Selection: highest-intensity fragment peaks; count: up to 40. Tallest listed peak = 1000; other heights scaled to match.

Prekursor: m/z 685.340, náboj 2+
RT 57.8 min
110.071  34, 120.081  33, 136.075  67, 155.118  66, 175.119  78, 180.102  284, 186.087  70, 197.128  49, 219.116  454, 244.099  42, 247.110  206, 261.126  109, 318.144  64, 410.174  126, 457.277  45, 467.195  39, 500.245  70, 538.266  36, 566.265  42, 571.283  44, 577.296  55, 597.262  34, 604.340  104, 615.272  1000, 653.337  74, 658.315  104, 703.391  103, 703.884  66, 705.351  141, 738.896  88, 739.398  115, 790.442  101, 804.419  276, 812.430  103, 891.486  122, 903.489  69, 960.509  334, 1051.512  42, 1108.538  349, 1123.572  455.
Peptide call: M(ox)VYGVVQTETAR
Est. probability: 0.99
Other candidates: none
Modified residues: oxidation on M1; Share of listed intensity explained: 42%; Bonds covered: 7 of 11; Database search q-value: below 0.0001
Interpreted peaks: y1+ at 175.119, y5+ at 577.296, y6+ at 705.351, y7+ at 804.419, y8+ at 903.489, y9+ at 960.509, y10+ at 1123.572, b2+ at 247.110, b3+ at 410.174, b4+ at 467.195, b5+ at 566.265, a2+ at 219.116, a5+ at 538.266, immonium Y at 136.075
Probably mixed in: LM(ox)GC(cam)TSVSQLTR, charge 2, m/z 684.83; its peaks: b2+ at 261.126, y5+ at 604.340, y7+ at 790.442, y8+ at 891.486, y9+ at 1051.512, y10+ at 1108.538

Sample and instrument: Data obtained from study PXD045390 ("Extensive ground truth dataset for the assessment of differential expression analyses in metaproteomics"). Cleavage enzyme: trypsin. Data were collected with HCD fragmentation on Orbitrap Exploris 480.